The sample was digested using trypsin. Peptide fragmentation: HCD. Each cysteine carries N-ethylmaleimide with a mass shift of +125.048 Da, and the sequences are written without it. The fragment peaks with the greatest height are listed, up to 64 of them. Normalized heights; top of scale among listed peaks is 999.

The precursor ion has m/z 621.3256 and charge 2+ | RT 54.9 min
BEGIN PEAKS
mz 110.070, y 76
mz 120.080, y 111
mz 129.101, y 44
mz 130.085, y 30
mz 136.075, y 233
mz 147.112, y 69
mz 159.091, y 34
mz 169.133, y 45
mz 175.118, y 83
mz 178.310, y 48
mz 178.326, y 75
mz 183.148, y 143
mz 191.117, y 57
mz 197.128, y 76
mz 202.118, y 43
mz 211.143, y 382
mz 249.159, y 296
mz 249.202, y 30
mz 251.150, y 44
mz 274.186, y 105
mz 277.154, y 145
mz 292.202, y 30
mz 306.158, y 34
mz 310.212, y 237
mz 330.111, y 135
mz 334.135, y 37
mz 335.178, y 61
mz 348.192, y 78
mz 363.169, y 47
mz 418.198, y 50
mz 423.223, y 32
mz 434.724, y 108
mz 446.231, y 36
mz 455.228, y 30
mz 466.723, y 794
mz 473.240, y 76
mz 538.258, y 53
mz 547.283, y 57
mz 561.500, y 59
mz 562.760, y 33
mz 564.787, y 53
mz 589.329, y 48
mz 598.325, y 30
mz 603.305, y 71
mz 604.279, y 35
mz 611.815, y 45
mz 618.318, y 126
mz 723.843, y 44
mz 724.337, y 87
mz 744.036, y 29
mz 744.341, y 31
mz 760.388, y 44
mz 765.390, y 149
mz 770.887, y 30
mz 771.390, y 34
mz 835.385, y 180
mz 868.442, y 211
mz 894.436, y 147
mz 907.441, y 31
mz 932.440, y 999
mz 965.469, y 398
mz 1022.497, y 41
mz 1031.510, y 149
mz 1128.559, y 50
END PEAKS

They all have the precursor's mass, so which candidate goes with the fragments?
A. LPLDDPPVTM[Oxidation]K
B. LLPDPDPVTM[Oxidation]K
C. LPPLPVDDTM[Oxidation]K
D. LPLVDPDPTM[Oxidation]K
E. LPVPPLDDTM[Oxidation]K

Answer: E, LPVPPLDDTM[Oxidation]K. Matches (b and y ions) = 5 for A, 3 for B, 5 for C, 5 for D and 10 for E.

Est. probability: 0.98
Peak assignments: [(129.101, "y1-18"), (130.085, "y1-17"), (147.112, "y1"), (169.133, "int. PV-28"), (183.148, "a2"), (197.128, "int. PV"), (211.143, "b2"), (292.202, "b3-18"), (310.212, "b3"), (418.198, "y7^2"), (423.223, "int. PPLD"), (434.724, "y8-64^2"), (466.723, "y8^2"), (564.787, "y10^2"), (589.329, "p-64^2"), (771.390, "y7-64"), (835.385, "y7"), (868.442, "y8-64"), (932.440, "y8"), (1031.510, "y9"), (1128.559, "y10")]
Further peaks fit a co-eluting peptide: YLAEFATGDVR, charge 2, m/z 621.31; its peaks: y1 175.118, y2 274.186, b2 277.154, b3 348.192, y5 547.283, y6 618.318, y7 765.390, y8 894.436, y9 965.469